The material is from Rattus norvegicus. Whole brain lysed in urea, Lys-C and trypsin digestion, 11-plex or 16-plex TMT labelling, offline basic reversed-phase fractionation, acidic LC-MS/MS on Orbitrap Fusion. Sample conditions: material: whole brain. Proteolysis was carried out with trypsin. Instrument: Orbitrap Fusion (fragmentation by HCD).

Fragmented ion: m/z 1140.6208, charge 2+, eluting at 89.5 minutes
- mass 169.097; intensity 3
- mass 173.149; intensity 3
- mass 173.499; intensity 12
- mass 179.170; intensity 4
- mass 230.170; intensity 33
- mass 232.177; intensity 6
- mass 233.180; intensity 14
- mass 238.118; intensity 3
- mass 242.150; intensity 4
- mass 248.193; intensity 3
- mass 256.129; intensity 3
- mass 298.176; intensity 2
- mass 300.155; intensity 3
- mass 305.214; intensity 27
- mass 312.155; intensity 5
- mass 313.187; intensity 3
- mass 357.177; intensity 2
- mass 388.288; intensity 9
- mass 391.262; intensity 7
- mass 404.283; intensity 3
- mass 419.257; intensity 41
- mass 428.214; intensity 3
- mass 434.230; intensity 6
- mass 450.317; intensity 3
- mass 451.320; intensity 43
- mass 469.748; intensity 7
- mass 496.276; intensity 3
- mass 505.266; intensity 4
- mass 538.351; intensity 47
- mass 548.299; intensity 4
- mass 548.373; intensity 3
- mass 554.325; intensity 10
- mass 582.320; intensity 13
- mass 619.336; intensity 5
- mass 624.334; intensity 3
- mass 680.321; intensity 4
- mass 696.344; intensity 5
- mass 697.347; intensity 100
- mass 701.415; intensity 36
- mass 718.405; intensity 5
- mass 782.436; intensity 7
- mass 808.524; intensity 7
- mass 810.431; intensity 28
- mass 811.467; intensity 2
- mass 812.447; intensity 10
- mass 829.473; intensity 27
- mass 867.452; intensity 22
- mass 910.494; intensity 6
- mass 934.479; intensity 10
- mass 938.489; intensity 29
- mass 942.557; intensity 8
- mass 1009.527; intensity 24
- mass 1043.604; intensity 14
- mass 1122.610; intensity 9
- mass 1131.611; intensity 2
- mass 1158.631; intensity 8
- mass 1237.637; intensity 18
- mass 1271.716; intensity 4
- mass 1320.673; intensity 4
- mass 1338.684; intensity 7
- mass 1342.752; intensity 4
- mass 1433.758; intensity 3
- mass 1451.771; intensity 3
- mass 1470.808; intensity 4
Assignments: 242.150: internal IQ, 300.155: internal ALD, 305.214: tag ion, 313.187: internal IGAA, 357.177: internal DIGA, 391.262: a1, 419.257: b1, 451.320: y1, 538.351: y2, 554.325: a2, 582.320: b2, 680.321: b3-NH3, 697.347: b3, 701.415: y3, 782.436: a4, 810.431: b4, 811.467: y4-H2O, 812.447: y4-NH3, 829.473: y4, 867.452: b5, 910.494: a6, 938.489: b6, 942.557: y5, 1009.527: b7, 1043.604: y6, 1122.610: b8, 1131.611: prec-H2O^2, 1158.631: y7, 1237.637: b9, 1271.716: y8, 1320.673: b10-H2O, 1338.684: b10, 1342.752: y9, 1433.758: b11-H2O, 1451.771: b11, 1470.808: y11
Call: [+304.2071]-NYDIGAALDTIQYSK[+304.2071]
Confidence: high, 99%
PTMs: a TMTpro tag on the N-terminus and a TMTpro tag on K15
Formula: C90[13C]14H164N20[15N]4O32
Matched intensity: 78%
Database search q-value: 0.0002
Precursor neutral mass: 2279.227 Da
Order taken from the database: none